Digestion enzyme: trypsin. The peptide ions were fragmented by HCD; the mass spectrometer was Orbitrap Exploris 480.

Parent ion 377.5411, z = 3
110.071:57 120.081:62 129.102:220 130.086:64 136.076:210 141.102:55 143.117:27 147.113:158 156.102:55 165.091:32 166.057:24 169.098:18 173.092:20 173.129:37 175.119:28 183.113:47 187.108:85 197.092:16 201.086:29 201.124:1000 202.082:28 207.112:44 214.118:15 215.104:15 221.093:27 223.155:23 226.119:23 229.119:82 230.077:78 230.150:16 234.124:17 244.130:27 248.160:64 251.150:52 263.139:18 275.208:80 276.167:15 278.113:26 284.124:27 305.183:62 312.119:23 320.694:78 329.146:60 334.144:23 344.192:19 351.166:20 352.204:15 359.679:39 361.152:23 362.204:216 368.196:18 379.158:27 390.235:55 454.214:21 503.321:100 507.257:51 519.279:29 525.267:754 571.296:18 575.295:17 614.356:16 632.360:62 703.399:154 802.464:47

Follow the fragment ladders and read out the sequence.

The precursor, m/z 377.5411 with charge state 3+, has neutral mass 1129.601 Da.

Starting from water plus a proton (19.018), the y series reads from the C-terminus:
y1 147.113: +128.095 = K
y2 275.208: +128.095 = K
y3 390.235: +115.027 = D
y4 503.321: +113.086 = L/I
y5 632.360: +129.039 = E
y6 703.399: +71.039 = A
y7 802.464: +99.065 = V
Delta mass, final y ion to intact peptide (MH+): 328.14 = a stretch of undetermined residues

Beginning at a proton (1.007), read the b ions from the N-terminus:
b2 214.118: +213.111 = maybe G + R, or N + V; order not shown
b3 329.146: +115.028 = D

So far the sequence reads <213.111>DVAELDKK, with masses in place of the unread parts. Any L could be I.

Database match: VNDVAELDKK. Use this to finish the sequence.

- VN: calculated 213.111, observed 213.111
Peptide mass: 1129.598 Da (calculated).

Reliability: 99%
Assigned peaks: y_1-H2O = 129.10 | y_1-NH3 = 130.09 | y_1 = 147.11 | y_3-NH3^2+ = 187.11 | b_2-NH3 = 197.09 | b_2 = 214.12 | y_2 = 275.21 | b_3-NH3 = 312.12 | b_3 = 329.15 | y_6^2+ = 352.20 | y_3 = 390.24 | y_4 = 503.32 | y_5-H2O = 614.36 | y_5 = 632.36 | y_6 = 703.40 | y_7 = 802.46